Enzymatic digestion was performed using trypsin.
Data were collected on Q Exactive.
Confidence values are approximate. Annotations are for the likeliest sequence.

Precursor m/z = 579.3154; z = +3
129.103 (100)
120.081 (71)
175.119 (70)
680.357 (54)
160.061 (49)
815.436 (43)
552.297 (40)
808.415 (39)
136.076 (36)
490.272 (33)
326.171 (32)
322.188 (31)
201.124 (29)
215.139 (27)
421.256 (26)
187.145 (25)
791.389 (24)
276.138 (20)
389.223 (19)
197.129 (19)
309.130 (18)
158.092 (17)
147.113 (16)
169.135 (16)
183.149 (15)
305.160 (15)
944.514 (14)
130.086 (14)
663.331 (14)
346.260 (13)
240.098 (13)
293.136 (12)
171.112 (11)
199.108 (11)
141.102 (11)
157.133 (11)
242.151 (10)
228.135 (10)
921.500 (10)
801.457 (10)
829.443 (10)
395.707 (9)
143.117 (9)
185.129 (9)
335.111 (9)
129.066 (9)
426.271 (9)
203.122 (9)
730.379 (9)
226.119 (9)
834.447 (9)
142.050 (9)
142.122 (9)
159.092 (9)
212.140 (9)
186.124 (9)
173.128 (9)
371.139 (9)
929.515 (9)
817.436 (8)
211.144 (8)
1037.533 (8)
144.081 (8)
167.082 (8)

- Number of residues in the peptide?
  A total of 14 residues.

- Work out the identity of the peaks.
  Imm-F = 120.081, y1-NH3 = 158.092, int(TP-CO) = 171.112, y1 = 175.119, int(PL-CO) = 183.149, int(IT-CO) = 187.145, int(IT-H2O) = 197.129, int(TP) = 199.108, int(PL) = 211.144, b2-CH4SO = 212.140, int(IT) = 215.139, int(IQ) = 242.151, b2 = 276.138, y2-NH3 = 305.160, y2 = 322.188, int(PLD) = 326.171, b3 = 389.223, y3 = 421.256, b4-CH4SO = 426.271, b4 = 490.272, y4 = 552.297, y5-NH3 = 663.331, y5 = 680.357, y6-NH3 = 791.389, y6 = 808.415, b7 = 815.436, y7 = 921.500

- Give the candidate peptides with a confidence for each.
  {"M[+15.9949]KITPLDIQQMVFR": 0.99}

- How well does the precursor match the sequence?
  Referenced to the computed m/z of 579.3126, the error is +4.8 ppm.